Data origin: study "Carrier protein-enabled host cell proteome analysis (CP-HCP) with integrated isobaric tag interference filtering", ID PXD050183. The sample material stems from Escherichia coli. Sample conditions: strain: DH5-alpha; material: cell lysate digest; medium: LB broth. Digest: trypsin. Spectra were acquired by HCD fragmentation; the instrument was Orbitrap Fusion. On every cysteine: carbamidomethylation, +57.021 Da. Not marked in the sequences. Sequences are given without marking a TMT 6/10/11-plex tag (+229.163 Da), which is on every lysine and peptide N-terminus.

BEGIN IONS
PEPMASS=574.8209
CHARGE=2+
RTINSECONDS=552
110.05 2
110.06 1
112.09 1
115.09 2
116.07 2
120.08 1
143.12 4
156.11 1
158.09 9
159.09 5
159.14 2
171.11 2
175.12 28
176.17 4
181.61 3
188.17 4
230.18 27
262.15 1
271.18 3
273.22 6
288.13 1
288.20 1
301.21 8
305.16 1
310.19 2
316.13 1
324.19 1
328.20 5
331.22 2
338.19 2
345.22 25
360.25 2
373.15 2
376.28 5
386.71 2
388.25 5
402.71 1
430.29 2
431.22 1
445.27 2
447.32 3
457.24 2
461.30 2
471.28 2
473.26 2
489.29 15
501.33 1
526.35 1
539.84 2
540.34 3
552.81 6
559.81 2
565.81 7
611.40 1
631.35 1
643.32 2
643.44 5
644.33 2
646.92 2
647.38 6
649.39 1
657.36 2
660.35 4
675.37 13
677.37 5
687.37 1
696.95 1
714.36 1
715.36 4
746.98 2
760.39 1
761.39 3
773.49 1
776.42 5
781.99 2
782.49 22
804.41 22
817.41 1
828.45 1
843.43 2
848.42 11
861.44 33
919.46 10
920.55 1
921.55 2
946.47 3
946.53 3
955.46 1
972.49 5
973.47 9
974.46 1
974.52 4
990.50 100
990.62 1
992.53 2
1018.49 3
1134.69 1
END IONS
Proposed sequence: ASTWEGIR
Confidence: high, 99%
Alternatives: none
Modified residues: only the fixed ones
Calculated monoisotopic mass: 1147.6189 Da
Precursor mass error: +7.3 ppm
Protein's organism: Escherichia coli
Annotation: 112.09 -> imm. R-NH3 | 158.09 -> y1-NH3 | 159.09 -> imm. W | 175.12 -> y1 | 271.18 -> y2-NH3 | 288.20 -> y2 | 328.20 -> y3-NH3 | 345.22 -> y3 | 360.25 -> a2 | 373.15 -> internal-WEG | 388.25 -> b2 | 457.24 -> y4-NH3 | 461.30 -> a3 | 471.28 -> b3-H2O | 489.29 -> b3 | 565.81 -> precursor-H2O++ | 643.32 -> y5-NH3 | 647.38 -> a4 | 657.36 -> b4-H2O | 660.35 -> y5 | 675.37 -> b4 | 761.39 -> y6 | 776.42 -> a5 | 804.41 -> b5 | 843.43 -> b6-H2O | 848.42 -> y7 | 861.44 -> b6 | 946.53 -> a7 | 974.52 -> b7